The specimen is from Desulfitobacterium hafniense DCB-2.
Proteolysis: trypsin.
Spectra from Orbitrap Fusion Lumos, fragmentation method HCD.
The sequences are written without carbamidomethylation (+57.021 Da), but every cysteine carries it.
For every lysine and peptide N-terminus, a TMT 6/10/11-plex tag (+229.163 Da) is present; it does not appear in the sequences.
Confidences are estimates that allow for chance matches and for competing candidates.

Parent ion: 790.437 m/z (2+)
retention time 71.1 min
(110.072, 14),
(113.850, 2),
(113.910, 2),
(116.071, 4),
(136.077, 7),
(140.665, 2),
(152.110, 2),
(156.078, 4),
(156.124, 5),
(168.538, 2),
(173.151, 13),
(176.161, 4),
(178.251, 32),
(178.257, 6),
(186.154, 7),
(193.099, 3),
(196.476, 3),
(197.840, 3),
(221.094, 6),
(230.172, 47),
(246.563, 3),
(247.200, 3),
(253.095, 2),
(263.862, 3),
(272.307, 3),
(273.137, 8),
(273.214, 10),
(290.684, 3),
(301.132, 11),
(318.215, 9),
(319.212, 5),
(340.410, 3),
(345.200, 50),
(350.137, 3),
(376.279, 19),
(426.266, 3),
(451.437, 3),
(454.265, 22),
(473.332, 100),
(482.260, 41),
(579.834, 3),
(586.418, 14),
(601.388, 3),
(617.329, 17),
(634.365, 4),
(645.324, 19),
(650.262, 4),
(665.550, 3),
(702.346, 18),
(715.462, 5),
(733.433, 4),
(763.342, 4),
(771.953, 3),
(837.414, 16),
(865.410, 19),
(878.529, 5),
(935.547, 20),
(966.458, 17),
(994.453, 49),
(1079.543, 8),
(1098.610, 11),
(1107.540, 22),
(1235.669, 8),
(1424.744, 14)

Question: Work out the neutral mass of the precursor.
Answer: The neutral mass is 1578.859 Da, from (m/z − 1.00728) × 2.

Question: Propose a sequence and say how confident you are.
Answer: DHYGYELPK 0.99

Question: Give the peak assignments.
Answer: {"473.332": "y2+", "345.200": "b1+", "994.453": "b6+", "230.172": "intact tag", "482.260": "b2+", "454.265": "a2+", "1107.540": "b7+", "935.547": "y6+", "645.324": "b3+", "865.410": "b5+", "376.279": "y1+", "702.346": "b4+", "966.458": "a6+", "617.329": "a3+", "837.414": "a5+", "110.072": "imm H", "586.418": "y3+", "1098.610": "y7+", "301.132": "internal HY", "1235.669": "y8+", "1079.543": "a7+", "273.137": "internal HY-CO", "136.077": "imm Y", "221.094": "internal YG", "878.529": "y5+", "715.462": "y4+", "350.137": "internal GYE", "193.099": "internal YG-CO"}

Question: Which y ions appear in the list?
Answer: y1, y2, y3, y4, y5, y6, y7 and y8.

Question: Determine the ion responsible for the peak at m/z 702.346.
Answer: The ion observed at m/z 702.346 is b4+. It represents the first 4 residues (DHYG), charge 1+.

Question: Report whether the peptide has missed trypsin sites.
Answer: None present.

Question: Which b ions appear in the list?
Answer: b1, b2, b3, b4, b5, b6 and b7.